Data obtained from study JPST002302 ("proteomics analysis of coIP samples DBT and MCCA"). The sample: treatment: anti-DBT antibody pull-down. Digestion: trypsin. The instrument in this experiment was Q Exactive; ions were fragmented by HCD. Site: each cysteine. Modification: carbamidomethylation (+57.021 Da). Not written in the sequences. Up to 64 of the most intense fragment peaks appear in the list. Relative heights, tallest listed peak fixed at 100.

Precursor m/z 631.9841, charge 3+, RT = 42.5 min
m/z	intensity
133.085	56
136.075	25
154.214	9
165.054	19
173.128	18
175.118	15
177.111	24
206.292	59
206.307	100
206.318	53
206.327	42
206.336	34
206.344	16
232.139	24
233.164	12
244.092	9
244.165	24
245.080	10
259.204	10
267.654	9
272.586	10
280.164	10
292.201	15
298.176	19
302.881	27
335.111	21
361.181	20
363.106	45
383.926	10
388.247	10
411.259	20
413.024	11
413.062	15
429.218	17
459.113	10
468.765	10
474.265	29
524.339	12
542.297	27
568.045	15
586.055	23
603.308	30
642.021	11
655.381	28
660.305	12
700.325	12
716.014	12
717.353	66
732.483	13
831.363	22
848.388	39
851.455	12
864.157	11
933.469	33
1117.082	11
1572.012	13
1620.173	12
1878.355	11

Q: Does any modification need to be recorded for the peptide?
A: Negative.

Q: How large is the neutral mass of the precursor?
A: 1892.930 Da [(m/z − 1.00728) × 3].

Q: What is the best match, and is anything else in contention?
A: MPSLIIYDIMNELEGR
Posterior probability: 99%

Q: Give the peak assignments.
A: 175.118 is y1; 232.139 is y2; 361.181 is y3; 474.265 is y4; 603.308 is y5; 717.353 is y6; 848.388 is y7; 429.218 is b4; 542.297 is b5; 655.381 is b6; 933.469 is b8; 700.325 is y6-NH3; 831.363 is y7-NH3; 280.164 is int PSL-H2O; 298.176 is int PSL; 411.259 is int PSLI; 524.339 is int PSLII; 136.075 is imm. Y

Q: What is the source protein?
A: Small ribosomal subunit protein mS39 (Ptcd3, Q14C51), residues 388 to 403.

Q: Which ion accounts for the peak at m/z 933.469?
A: Identity of m/z 933.469: b8 - the first 8 residues (MPSLIIYD), charge 1+.

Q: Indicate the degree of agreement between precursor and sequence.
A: Theory gives m/z 631.9865; the error is then -3.8 ppm.

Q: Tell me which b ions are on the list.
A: b4, b5, b6 and b8.